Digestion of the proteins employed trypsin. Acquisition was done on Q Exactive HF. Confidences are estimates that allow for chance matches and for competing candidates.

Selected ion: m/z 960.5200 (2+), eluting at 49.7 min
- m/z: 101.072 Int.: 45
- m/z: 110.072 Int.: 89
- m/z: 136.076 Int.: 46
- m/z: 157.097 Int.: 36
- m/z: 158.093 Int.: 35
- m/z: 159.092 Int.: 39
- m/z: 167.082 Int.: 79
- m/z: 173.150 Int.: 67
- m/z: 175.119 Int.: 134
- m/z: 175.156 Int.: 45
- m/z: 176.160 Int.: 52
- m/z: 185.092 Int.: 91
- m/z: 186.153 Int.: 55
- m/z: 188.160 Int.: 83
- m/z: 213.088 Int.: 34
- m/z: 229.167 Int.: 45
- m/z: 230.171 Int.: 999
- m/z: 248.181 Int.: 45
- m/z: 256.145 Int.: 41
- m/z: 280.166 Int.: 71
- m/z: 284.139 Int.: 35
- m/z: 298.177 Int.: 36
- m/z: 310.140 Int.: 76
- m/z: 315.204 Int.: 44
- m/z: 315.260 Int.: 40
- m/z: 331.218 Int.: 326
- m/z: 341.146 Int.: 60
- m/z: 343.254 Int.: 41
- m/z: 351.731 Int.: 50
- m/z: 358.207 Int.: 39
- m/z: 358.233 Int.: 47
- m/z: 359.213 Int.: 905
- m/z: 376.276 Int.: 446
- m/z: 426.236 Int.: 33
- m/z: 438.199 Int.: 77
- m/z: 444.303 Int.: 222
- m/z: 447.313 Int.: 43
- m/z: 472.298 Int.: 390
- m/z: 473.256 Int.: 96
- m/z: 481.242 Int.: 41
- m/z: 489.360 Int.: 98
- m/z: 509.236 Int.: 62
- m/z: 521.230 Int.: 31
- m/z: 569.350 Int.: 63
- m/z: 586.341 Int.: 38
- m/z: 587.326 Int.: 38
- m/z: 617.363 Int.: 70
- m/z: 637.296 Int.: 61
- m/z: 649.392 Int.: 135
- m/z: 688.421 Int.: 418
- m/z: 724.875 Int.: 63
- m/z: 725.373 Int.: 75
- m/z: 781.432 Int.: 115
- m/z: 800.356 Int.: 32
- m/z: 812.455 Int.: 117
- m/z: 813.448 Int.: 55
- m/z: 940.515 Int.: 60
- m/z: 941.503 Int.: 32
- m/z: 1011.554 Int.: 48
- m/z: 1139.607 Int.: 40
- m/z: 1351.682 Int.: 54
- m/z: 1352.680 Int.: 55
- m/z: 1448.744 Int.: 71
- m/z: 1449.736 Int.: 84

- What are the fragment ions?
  {"101.072": "imm(Q)", "136.076": "imm(Y)", "185.092": "int(PD-CO)", "213.088": "int(PD)", "230.171": "whole tag", "310.140": "int(PPD)", "331.218": "a1", "341.146": "int(PDQ)", "359.213": "b1", "376.276": "y1", "438.199": "int(PPDQ)", "444.303": "a2", "472.298": "b2", "489.360": "y2", "509.236": "int(PPDQA)", "569.350": "b3", "637.296": "int(PPDQAQ)", "649.392": "y3", "724.875": "y10 2+", "725.373": "y10 2+ 13C", "781.432": "b5", "812.455": "y4", "940.515": "y5", "1011.554": "y6", "1139.607": "y7", "1351.682": "y9", "1352.680": "y9 13C", "1448.744": "y10", "1449.736": "y10 13C"}

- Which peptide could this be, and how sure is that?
  [TMT6plex]-ELPPDQAQYC[Carbamidomethyl]IK[TMT6plex]
Certainty: confident, 99%
Next best: none found

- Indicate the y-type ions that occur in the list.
  y1, y2, y3, y4, y5, y6, y7, y9 and y10.

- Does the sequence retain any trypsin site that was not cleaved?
  No missed cleavages.

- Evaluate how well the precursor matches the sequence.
  The theoretical value, m/z 960.5187, yields a relative error of +1.4 ppm.